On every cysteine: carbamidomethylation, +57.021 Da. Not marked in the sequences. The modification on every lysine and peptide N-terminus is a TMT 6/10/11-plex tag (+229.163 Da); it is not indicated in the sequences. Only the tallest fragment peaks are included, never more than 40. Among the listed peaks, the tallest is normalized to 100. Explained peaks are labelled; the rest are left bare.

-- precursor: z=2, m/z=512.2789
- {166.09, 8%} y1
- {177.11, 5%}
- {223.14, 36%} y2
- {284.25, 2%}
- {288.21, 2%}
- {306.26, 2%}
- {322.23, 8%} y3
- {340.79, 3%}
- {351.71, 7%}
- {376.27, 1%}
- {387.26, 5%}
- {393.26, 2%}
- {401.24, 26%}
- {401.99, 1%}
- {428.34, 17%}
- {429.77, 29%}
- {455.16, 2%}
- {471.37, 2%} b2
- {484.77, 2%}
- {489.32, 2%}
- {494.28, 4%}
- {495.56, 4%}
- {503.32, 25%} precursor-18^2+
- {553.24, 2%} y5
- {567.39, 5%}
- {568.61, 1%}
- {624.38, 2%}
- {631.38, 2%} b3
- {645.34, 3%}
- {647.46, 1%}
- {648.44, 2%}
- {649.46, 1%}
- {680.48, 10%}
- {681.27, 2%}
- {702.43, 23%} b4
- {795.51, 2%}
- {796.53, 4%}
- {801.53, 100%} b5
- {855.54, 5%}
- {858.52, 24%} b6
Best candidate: LQCAVGF
Confidence: very high, 99%
Mods: only the fixed ones
Chemical formula: C43[13C]4H75N10[15N]O12S
Intensity explained: 60%
Precursor neutral mass: 1022.543 Da

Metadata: The sample derives from Homo sapiens. Sample details: run type: fraction series; strain: Jurkat; material: cells; health: T-cell acute lymphoblastic leukemia cell line; time: 4 hours; tmt channels: vehicle (DMSO) x3, ALV1 1 µM, ALV2 1 µM; fraction: 9. Proteolysis was carried out with trypsin. Fragmentation by CID; spectra measured on Orbitrap Fusion Lumos. Fragment tolerance: 0.5 m/z.